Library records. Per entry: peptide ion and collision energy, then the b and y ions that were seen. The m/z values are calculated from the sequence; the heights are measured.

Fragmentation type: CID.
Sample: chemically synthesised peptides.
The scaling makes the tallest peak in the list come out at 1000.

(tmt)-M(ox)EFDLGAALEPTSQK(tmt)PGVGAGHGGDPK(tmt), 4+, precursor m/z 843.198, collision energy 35
{376.276, 59} [y1] {377.206, 29} [b1] {420.232, 29} [y6^2] {448.743, 29} [y7^2]
{473.328, 676} [y2] {506.248, 44} [b2] {512.772, 15} [y9^2] {588.355, 29} [y3]
{590.817, 15} [y11^2] {617.348, 44} [y15^3] {639.344, 74} [y12^2] {645.377, 29} [y4]
{651.030, 15} [y16^3] {653.317, 29} [b3] {683.381, 632} [y17^3] {702.398, 132} [y5]
{726.395, 74} [y18^3] {764.090, 44} [y19^3] {768.344, 118} [b4] {787.769, 59} [y20^3]
{811.448, 235} [y21^3] {817.973, 103} [y13^2] {830.455, 44} [y22^3] {881.428, 74} [b5]
{890.132, 132} [b22^3] {896.479, 29} [y7] {906.492, 29} [y24^3] {909.139, 88} [b23^3]
{925.518, 74} [y15^2] {928.146, 29} [b24^3] {938.449, 103} [b6] {955.515, 29} [y25^3]
{966.488, 500} [b25^3] {967.516, 265} [y8] {976.042, 59} [y16^2] {998.529, 29} [y26^3]
{1009.486, 118} [b7] {1024.537, 1000} [y9] {1047.053, 177} [b15^2] {1080.523, 221} [b8]
{1089.089, 132} [y18^2] {1095.579, 15} [b16^2] {1145.631, 74} [y19^2] {1173.624, 59} [b18^2]
{1180.627, 15} [y11] {1181.150, 15} [y20^2] {1193.607, 59} [b9] {1202.135, 15} [b19^2]
{1237.654, 29} [b20^2] {1266.164, 59} [b21^2] {1277.680, 59} [y12] {1322.650, 132} [b10]

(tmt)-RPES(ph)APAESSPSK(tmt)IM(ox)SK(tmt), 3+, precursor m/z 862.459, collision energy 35
{306.687, 110} [b3^2] {362.217, 20} [y4^2] {376.276, 150} [y1] {386.271, 540} [b1]
{425.705, 40} [b5^2] {463.308, 90} [y2] {474.231, 120} [b6^2] {483.324, 70} [b2]
{509.750, 50} [b7^2] {540.846, 60} [y5^2] {574.271, 50} [b8^2] {584.362, 40} [y6^2]
{610.343, 110} [y3] {612.367, 790} [b3] {617.787, 30} [b9^2] {632.889, 390} [y7^2]
{661.303, 50} [b10^2] {676.405, 220} [y8^2] {719.921, 460} [y9^2] {723.427, 100} [y4]
{753.345, 150} [b12^2] {779.365, 60} [b4] {784.442, 160} [y10^2] {819.960, 710} [y11^2]
{850.402, 150} [b5] {868.487, 120} [y12^2] {904.005, 850} [y13^2] {931.974, 170} [b13^2]
{947.455, 30} [b6] {987.505, 420} [y14^2] {988.516, 400} [b14^2] {1018.492, 70} [b7]
{1052.026, 1000} [y15^2] {1062.034, 70} [b15^2] {1080.685, 40} [y5] {1100.552, 970} [y16^2]
{1105.550, 50} [b16^2] {1147.535, 520} [b8] {1167.717, 110} [y6] {1234.567, 30} [b9]
{1264.770, 80} [y7] {1321.599, 20} [b10] {1351.802, 20} [y8] {1438.834, 30} [y9]
{1567.877, 70} [y10]

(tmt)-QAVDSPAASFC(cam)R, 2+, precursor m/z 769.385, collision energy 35
{358.229, 140} [b1] {429.266, 120} [b2] {482.218, 20} [y3] {528.334, 90} [b3]
{555.256, 30} [y10^2] {569.250, 30} [y4] {640.287, 20} [y5] {643.361, 830} [b4]
{711.324, 20} [y6] {730.393, 100} [b5] {808.377, 100} [y7] {895.409, 1000} [y8]
{898.483, 40} [b7] {969.520, 60} [b8] {1010.436, 160} [y9] {1056.552, 40} [b9]
{1109.504, 100} [y10] {1180.542, 190} [y11] {1203.621, 20} [b10] {1363.651, 40} [b11]

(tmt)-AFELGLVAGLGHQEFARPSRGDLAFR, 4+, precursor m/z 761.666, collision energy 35
{301.207, 60} [b1] {322.187, 20} [y2] {393.224, 20} [y3] {448.276, 70} [b2]
{461.249, 20} [y8^2] {464.921, 40} [y12^3] {506.309, 650} [y4] {507.936, 130} [y13^3]
{509.775, 110} [y9^2] {550.622, 30} [y14^3] {577.318, 330} [b3] {587.826, 50} [y10^2]
{596.308, 200} [y15^3] {615.315, 290} [y16^3] {621.336, 50} [y5] {623.344, 40} [y11^2]
{653.010, 170} [y17^3] {672.017, 360} [y18^3] {676.041, 80} [b17^3] {678.357, 130} [y6]
{690.402, 360} [b4] {695.696, 330} [y19^3] {696.878, 190} [y12^2] {697.903, 110} [b12^2]
{708.391, 120} [b18^3] {728.719, 380} [y20^3] {737.402, 130} [b19^3] {747.424, 990} [b5]
{766.414, 20} [y21^3] {785.421, 150} [y22^3] {789.436, 80} [b20^3] {808.443, 110} [b21^3]
{823.115, 410} [y23^3] {825.429, 120} [y14^2] {826.454, 140} [b14^2] {834.458, 30} [y7]
{846.785, 930} [b22^3] {860.508, 1000} [b6] {866.130, 100} [y24^3] {884.480, 50} [b23^3]
{893.958, 160} [y15^2] {899.988, 70} [b15^2] {908.159, 90} [b24^3] {915.152, 340} [y25^3]
{921.490, 20} [y8] {922.469, 400} [y16^2] {935.507, 40} [b16^2] {957.182, 630} [b25^3]
{959.576, 260} [b7] {979.011, 140} [y17^2] {1007.522, 500} [y18^2] {1013.557, 200} [b17^2]
{1018.543, 50} [y9] {1030.613, 110} [b8] {1043.041, 570} [y19^2] {1062.084, 50} [b18^2]
{1087.635, 180} [b9] {1092.575, 190} [y20^2] {1105.600, 10} [b19^2] {1149.117, 40} [y21^2]
{1177.627, 30} [y22^2] {1200.719, 50} [b10] {1234.169, 20} [y23^2] {1257.740, 90} [b11]
{1394.799, 20} [b12]

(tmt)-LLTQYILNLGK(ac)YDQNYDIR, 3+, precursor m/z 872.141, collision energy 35
{288.203, 169} [y2] {340.672, 42} [y5^2] {343.254, 211} [b1] {403.230, 197} [y3]
{404.701, 70} [y6^2] {456.338, 324} [b2] {462.215, 28} [y7^2] {543.746, 99} [y8^2]
{557.386, 85} [b3] {566.293, 183} [y4] {628.799, 240} [y9^2] {657.310, 690} [y10^2]
{680.336, 549} [y5] {685.445, 338} [b4] {713.852, 394} [y11^2] {764.969, 521} [b11^2]
{770.873, 338} [y12^2] {808.395, 873} [y6] {827.415, 634} [y13^2] {846.500, 944} [b12^2]
{848.508, 662} [b5] {883.957, 85} [y14^2] {904.014, 169} [b13^2] {923.422, 831} [y7]
{961.592, 493} [b6] {965.489, 225} [y15^2] {968.043, 99} [b14^2] {1025.065, 282} [b15^2]
{1029.518, 183} [y16^2] {1074.676, 577} [b7] {1080.042, 141} [y17^2] {1086.485, 1000} [y8]
{1106.596, 887} [b16^2] {1136.584, 155} [y18^2] {1164.110, 70} [b17^2] {1188.719, 296} [b8]
{1220.652, 493} [b18^2] {1256.591, 254} [y9] {1301.803, 296} [b9] {1313.612, 465} [y10]
{1358.824, 183} [b10] {1426.696, 141} [y11] {1528.930, 56} [b11] {1540.739, 42} [y12]
{1653.823, 14} [y13] {1691.993, 42} [b12] {1807.020, 14} [b13]

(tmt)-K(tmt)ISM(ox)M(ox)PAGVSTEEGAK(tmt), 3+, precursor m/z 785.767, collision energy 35
{376.276, 333} [y1] {504.334, 667} [y3] {541.311, 333} [b5^2] {625.356, 500} [b7^2]
{633.377, 500} [y4] {637.843, 333} [y11^2] {653.867, 333} [b8^2] {703.401, 667} [b9^2]
{746.917, 667} [b10^2] {762.419, 333} [y5] {861.962, 500} [b12^2] {863.467, 500} [y6]
{926.483, 667} [b13^2] {950.499, 1000} [y7] {990.513, 167} [b15^2] {1049.568, 167} [y8]
{1106.589, 333} [y9] {1274.679, 167} [y11]

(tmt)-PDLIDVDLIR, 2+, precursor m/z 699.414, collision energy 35
{288.203, 10} [y2] {401.287, 570} [y3] {442.250, 490} [b2] {516.314, 30} [y4]
{555.334, 130} [b3] {615.382, 870} [y5] {668.418, 150} [b4] {730.409, 70} [y6]
{783.445, 1000} [b5] {843.493, 110} [y7] {882.513, 70} [b6] {956.578, 600} [y8]
{997.540, 830} [b7] {1071.604, 40} [y9] {1110.624, 200} [b8] {1223.708, 110} [b9]

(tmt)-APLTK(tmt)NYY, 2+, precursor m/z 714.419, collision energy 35
{301.207, 350} [b1] {345.145, 20} [y2] {398.260, 10} [b2] {459.187, 20} [y3]
{485.328, 80} [b5^2] {511.344, 50} [b3] {515.792, 10} [y6^2] {542.350, 210} [b6^2]
{564.319, 150} [y7^2] {612.392, 40} [b4] {623.882, 420} [b7^2] {816.445, 80} [y4]
{917.493, 110} [y5] {969.650, 10} [b5] {1030.577, 30} [y6] {1083.693, 20} [b6]
{1127.630, 1000} [y7]

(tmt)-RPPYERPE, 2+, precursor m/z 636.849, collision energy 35
{245.113, 30} [y2] {347.164, 10} [y5^2] {386.271, 520} [b1] {401.214, 180} [y3]
{436.745, 60} [b5^2] {444.217, 30} [y7^2] {483.324, 20} [b2] {514.796, 940} [b6^2]
{563.322, 80} [b7^2] {580.377, 60} [b3] {743.440, 10} [b4] {872.483, 230} [b5]
{887.426, 1000} [y7] {1028.584, 20} [b6]

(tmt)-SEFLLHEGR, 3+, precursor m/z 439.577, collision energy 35
{175.119, 20} [y1] {232.140, 240} [y2] {249.625, 570} [y4^2] {306.167, 260} [y5^2]
{317.202, 10} [b1] {361.183, 480} [y3] {362.709, 120} [y6^2] {446.245, 150} [b2]
{478.774, 150} [b6^2] {498.242, 1000} [y4] {543.295, 170} [b7^2] {571.806, 30} [b8^2]
{593.313, 480} [b3] {611.326, 370} [y5] {706.397, 700} [b4] {724.410, 30} [y6]
{819.481, 380} [b5]

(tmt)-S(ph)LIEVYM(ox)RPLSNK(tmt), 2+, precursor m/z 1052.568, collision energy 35
{376.276, 1000} [y1] {397.169, 100} [b1] {472.298, 70} [y6^2] {490.319, 160} [y2]
{510.253, 40} [b2] {545.816, 140} [y7^2] {577.351, 190} [y3] {623.337, 230} [b3]
{627.347, 20} [y8^2] {659.327, 40} [b8^2] {676.882, 180} [y9^2] {690.435, 60} [y4]
{707.854, 40} [b9^2] {741.403, 90} [y10^2] {752.379, 280} [b4] {764.396, 110} [b10^2]
{787.488, 670} [y5] {797.945, 70} [y11^2] {807.912, 20} [b11^2] {851.448, 360} [b5]
{854.487, 200} [y12^2] {864.933, 630} [b12^2] {943.589, 360} [y6] {1014.511, 350} [b6]
{1090.624, 110} [y7] {1161.546, 100} [b7] {1253.687, 480} [y8] {1317.648, 110} [b8]
{1352.756, 410} [y9] {1414.700, 20} [b9] {1481.798, 380} [y10] {1527.784, 60} [b10]
{1594.882, 120} [y11] {1614.816, 40} [b11] {1707.967, 140} [y12] {1728.859, 90} [b12]

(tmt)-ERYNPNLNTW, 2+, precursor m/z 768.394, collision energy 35
{306.145, 60} [y2] {359.213, 70} [b1] {420.188, 20} [y3] {445.240, 30} [b5^2]
{502.262, 270} [b6^2] {515.314, 120} [b2] {533.272, 20} [y4] {558.804, 260} [b7^2]
{589.291, 20} [y9^2] {615.825, 980} [b8^2] {647.315, 20} [y5] {666.349, 1000} [b9^2]
{678.377, 100} [b3] {744.367, 240} [y6] {792.420, 310} [b4] {858.410, 30} [y7]
{889.473, 30} [b5] {1003.516, 130} [b6] {1116.600, 210} [b7] {1177.575, 60} [y9]
{1230.643, 160} [b8] {1331.691, 20} [b9]

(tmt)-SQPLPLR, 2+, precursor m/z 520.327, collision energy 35
{175.119, 310} [y1] {288.203, 10} [y2] {317.202, 170} [b1] {385.256, 130} [y3]
{445.261, 530} [b2] {498.340, 70} [y4] {542.314, 60} [b3] {595.393, 520} [y5]
{655.398, 1000} [b4] {723.451, 130} [y6] {752.450, 40} [b5] {865.534, 470} [b6]

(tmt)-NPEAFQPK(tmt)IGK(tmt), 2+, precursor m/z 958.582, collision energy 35
{344.213, 220} [b1] {376.276, 20} [y1] {433.297, 150} [y2] {441.266, 20} [b2]
{500.850, 90} [y5^2] {546.381, 90} [y3] {564.879, 20} [y6^2] {570.308, 240} [b3]
{638.413, 30} [y7^2] {641.346, 200} [b4] {673.932, 120} [y8^2] {685.895, 120} [b8^2]
{742.437, 90} [b9^2] {770.948, 40} [b10^2] {786.979, 890} [y10^2] {788.414, 340} [b5]
{903.639, 50} [y4] {916.473, 610} [b6] {1000.692, 1000} [y5] {1128.750, 130} [y6]
{1275.819, 180} [y7] {1346.856, 190} [y8] {1370.783, 50} [b8] {1475.899, 20} [y9]
{1483.867, 100} [b9] {1540.889, 20} [b10] {1572.951, 390} [y10]